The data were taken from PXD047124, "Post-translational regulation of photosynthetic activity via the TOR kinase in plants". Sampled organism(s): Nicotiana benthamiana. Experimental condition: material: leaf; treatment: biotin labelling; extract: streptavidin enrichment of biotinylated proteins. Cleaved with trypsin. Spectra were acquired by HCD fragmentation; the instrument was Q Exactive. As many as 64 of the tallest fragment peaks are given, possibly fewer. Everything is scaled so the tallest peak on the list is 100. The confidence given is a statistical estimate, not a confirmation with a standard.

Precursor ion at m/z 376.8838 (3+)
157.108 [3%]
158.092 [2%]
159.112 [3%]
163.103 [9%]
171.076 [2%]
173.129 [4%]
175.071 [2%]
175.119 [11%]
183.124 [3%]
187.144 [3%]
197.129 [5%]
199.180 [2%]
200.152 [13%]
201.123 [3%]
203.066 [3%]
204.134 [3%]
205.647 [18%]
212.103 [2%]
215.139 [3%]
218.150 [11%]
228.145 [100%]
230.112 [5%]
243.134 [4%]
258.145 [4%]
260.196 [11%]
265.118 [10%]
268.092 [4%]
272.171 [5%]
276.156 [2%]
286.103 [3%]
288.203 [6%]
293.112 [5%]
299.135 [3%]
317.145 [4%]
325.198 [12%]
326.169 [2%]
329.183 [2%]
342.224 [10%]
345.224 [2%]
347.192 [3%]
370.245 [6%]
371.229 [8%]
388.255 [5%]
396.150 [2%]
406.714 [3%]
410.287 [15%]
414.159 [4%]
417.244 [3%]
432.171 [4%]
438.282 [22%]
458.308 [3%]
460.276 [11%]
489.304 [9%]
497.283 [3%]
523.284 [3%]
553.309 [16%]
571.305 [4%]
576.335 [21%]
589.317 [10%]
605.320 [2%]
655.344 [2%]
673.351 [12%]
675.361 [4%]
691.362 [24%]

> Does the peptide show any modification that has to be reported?
No modifications to list.

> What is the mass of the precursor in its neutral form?
It comes to 1127.630 Da, via (m/z − 1.00728) × 3.

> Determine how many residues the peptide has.
It contains 10 residues.

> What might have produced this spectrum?
RAPIDSTQLK
Probability correct: 99%

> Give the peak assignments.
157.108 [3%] ?
158.092 [2%] ?
159.112 [3%] ?
163.103 [9%] b3²⁺
171.076 [2%] ?
173.129 [4%] ?
175.071 [2%] DS-CO internal
175.119 [11%] ?
183.124 [3%] ?
187.144 [3%] ?
197.129 [5%] ?
199.180 [2%] ?
200.152 [13%] a2
201.123 [3%] ?
203.066 [3%] DS internal
204.134 [3%] ?
205.647 [18%] ?
212.103 [2%] TQ-H2O internal
215.139 [3%] ?
218.150 [11%] ?
228.145 [100%] b2
230.112 [5%] TQ internal
243.134 [4%] ?
258.145 [4%] ?
260.196 [11%] y2
265.118 [10%] ?
268.092 [4%] ?
272.171 [5%] ?
276.156 [2%] ?
286.103 [3%] ?
288.203 [6%] ?
293.112 [5%] ?
299.135 [3%] STQ-H2O internal
317.145 [4%] STQ internal
325.198 [12%] b3
326.169 [2%] PID internal
329.183 [2%] ?
342.224 [10%] ?
345.224 [2%] ?
347.192 [3%] ?
370.245 [6%] y3-H2O
371.229 [8%] y3-NH3
388.255 [5%] y3
396.150 [2%] ?
406.714 [3%] ?
410.287 [15%] a4
414.159 [4%] ?
417.244 [3%] ?
432.171 [4%] DSTQ internal
438.282 [22%] b4
458.308 [3%] ?
460.276 [11%] ?
489.304 [9%] y4
497.283 [3%] ?
523.284 [3%] ?
553.309 [16%] b5
571.305 [4%] ?
576.335 [21%] y5
589.317 [10%] ?
605.320 [2%] ?
655.344 [2%] ?
673.351 [12%] y6-H2O
675.361 [4%] ?
691.362 [24%] y6

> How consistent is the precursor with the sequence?
We calculate m/z 376.8839, so the error is -0.3 ppm.

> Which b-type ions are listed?
b2, b3, b4 and b5.

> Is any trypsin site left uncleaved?
1 altogether: after R1.

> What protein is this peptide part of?
Triose phosphate/phosphate translocator, chloroplastic (LOC104246205, A0A1U7YN51, Nicotiana sylvestris), residues 153 to 162 (other genes whose proteins hold it: 2).